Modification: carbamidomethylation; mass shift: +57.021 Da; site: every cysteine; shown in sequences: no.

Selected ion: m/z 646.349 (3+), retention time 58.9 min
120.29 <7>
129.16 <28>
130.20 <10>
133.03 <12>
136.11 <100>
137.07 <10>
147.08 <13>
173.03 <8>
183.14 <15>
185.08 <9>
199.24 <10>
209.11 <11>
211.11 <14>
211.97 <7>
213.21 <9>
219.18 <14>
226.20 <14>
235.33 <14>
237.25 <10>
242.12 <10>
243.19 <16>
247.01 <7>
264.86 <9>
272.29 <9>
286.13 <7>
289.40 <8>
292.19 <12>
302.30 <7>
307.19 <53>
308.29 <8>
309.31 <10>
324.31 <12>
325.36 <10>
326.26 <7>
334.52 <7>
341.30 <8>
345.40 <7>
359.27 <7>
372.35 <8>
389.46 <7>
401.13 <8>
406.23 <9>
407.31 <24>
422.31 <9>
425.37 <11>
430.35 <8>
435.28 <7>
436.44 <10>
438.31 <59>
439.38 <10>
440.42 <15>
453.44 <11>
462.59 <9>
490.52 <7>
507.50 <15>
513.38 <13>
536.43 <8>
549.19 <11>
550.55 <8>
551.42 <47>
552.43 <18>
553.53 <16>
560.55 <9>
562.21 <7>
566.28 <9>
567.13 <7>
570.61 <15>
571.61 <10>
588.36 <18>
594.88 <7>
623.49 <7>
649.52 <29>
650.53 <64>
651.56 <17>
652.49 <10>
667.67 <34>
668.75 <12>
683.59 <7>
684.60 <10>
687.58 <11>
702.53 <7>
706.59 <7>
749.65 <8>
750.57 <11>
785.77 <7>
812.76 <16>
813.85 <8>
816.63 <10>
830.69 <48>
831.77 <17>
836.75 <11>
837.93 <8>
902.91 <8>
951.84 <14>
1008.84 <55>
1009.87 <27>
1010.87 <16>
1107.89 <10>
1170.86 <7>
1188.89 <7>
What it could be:
1. NKPLITYVGDSVVLMCK: 99%
Molecular formula: C86H145N21O25S2
Monoisotopic mass: 1936.0162 Da
Intensity explained: 49%
Cleavages seen: 12 of 16
Precursor neutral mass: 1936.025 Da
Assigned peaks:
ion	m/z
imm(Y)	136.11
y1	147.08
b2-NH3	226.20
b2	243.19
y2	307.19
b6++	334.52
b4-NH3	436.44
y3	438.31
y3 isotope	439.38
b4	453.44
y4	551.42
y4 isotope	552.43
b11++	594.88
b6-H2O	649.52
y5	650.53
y5 isotope	651.56
b6	667.67
b6 isotope	668.75
y6	749.65
b14++	750.57
b7	830.69
b7 isotope	831.77
y7	836.75
y9	1008.84
y9 isotope	1009.87
y10	1107.89
b11-H2O	1170.86
b11	1188.89

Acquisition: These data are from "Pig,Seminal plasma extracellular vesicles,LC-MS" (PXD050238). The biological source of the sample is Sus scrofa domesticus. Extracellular vesicles isolated from seminal plasma by differential ultracentrifugation and 0.22 µm filtration; lysed in 8 M urea, reduced, alkylated, trypsin-digested by FASP; C18 nano-LC with 12-step separation on Orbitrap Fusion, data-dependent MS/MS. Recorded for this sample: strain: Yorkshire; material: seminal plasma extracellular vesicles; extract: ultracentrifugation-isolated vesicles, urea lysis, FASP trypsin digest. The protease used was trypsin. Precursors were fragmented using HCD; instrument: Orbitrap Fusion. Low-resolution MS/MS; allow 0.5 m/z on fragment masses.